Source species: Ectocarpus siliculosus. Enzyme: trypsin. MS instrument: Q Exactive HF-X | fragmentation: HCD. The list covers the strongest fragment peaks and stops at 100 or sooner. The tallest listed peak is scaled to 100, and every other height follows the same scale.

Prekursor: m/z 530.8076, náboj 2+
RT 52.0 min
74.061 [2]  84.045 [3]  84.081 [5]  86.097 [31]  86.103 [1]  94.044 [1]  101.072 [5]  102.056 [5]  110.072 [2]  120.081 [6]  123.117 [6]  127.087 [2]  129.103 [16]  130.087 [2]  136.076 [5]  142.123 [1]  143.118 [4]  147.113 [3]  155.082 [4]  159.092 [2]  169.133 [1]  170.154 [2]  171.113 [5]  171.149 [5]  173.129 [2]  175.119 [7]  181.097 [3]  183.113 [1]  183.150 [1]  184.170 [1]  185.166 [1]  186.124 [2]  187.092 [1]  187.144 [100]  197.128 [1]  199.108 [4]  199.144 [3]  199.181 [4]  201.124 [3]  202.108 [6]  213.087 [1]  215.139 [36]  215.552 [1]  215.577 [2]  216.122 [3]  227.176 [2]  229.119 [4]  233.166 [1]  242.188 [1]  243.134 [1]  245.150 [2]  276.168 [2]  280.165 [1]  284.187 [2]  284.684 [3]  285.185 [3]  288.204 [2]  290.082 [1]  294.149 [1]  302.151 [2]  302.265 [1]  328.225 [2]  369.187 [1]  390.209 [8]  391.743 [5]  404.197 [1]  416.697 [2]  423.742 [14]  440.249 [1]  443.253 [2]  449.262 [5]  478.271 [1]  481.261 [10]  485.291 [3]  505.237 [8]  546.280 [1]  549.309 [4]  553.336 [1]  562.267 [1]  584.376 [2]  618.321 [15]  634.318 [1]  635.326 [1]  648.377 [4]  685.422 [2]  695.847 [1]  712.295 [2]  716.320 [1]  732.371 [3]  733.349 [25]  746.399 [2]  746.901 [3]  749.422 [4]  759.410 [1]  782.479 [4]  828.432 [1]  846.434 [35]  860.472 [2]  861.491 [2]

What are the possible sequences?
TLPTVAALM(ox)K
Chance of being right: 99%
Alternative assignments: nothing close

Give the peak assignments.
74.061	a(1)
84.081	immonium K-NH3
86.097	immonium L/I
129.103	y(1)-H2O
130.087	y(1)-NH3
143.118	internal-VA-CO
147.113	y(1)
171.113	internal-VA
173.129	internal-TV-CO
181.097	internal-PT-H2O
183.113	internal-TV-H2O
187.144	a(2)
197.128	b(2)-H2O
199.108	internal-PT
201.124	internal-TV
215.139	b(2)
294.149	y(2)
390.209	y(3)-NH3
391.743	y(8)-CH4SO++
423.742	y(8)++
440.249	internal-PTVAA
478.271	y(4)
549.309	y(5)
553.336	internal-PTVAAL
584.376	y(6)-CH4SO
648.377	y(6)
685.422	y(7)-CH4SO
749.422	y(7)
782.479	y(8)-CH4SO
Probably co-isolated: TLLDIDNTR (2+, m/z 530.79): y(1) 175.119, y(2) 276.168, b(3) 328.225, b(4) 443.253, y(4) 505.237, y(5) 618.321, y(6) 733.349, y(7) 846.434